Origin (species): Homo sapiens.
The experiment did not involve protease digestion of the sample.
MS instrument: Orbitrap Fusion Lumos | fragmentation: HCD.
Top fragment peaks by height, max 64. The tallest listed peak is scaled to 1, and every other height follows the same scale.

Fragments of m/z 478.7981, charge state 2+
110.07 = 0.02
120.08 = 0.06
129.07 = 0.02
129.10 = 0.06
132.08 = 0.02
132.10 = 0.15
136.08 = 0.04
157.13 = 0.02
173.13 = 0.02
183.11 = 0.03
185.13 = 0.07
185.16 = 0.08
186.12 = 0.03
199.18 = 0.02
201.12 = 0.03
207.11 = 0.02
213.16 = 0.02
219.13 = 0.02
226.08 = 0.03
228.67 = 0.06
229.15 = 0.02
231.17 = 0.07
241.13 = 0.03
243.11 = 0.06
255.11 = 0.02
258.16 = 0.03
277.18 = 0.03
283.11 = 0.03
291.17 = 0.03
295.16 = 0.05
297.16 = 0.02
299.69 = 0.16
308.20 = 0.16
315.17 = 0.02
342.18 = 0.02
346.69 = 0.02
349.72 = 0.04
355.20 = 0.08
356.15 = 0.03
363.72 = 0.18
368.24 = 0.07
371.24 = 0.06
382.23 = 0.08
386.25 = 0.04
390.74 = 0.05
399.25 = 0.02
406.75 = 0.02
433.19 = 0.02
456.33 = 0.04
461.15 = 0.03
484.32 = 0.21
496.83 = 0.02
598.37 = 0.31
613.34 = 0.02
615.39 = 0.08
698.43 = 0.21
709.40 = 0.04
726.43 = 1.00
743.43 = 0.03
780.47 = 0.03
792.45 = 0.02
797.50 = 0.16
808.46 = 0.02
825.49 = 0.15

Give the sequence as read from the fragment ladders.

The precursor at m/z 478.7981 with charge 2+ has a neutral mass of 955.582 Da.

b series, read from the N-terminus, starting from a proton (1.007):
b2 258.16: +257.15 = a mass that would fit E + K, or R + T
b3 371.24: +113.08 = L/I
b4 484.32: +113.08 = L/I
b5 598.37: +114.05 = N
b6 726.43: +128.06 = Q
b7 825.49: +99.06 = V
Gap between the last b ion and the whole peptide (MH+, less water): 113.09 = L/I

So far the sequence reads [257.15]LLNQVL, with masses in place of the unread parts. Any L could be I.

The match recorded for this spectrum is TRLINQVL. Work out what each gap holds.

The gap of 257.15 is TR, calculated 257.149.
Total: 955.581 Da calculated, 955.582 Da from the precursor.

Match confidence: 0.98
Assigned peaks: 132.10 is y1 | 231.17 is y2 | 258.16 is b2 | 371.24 is b3 | 484.32 is b4 | 598.37 is b5 | 299.69 is b5^2+ | 726.43 is b6 | 363.72 is b6^2+ | 825.49 is b7 | 213.16 is y2-H2O | 241.13 is b2-NH3 | 291.17 is b5-NH3^2+ | 709.40 is b6-NH3 | 355.20 is b6-NH3^2+ | 808.46 is b7-NH3 | 456.33 is a4 | 698.43 is a6 | 797.50 is a7 | 243.11 is int. NQ | 342.18 is int. NQV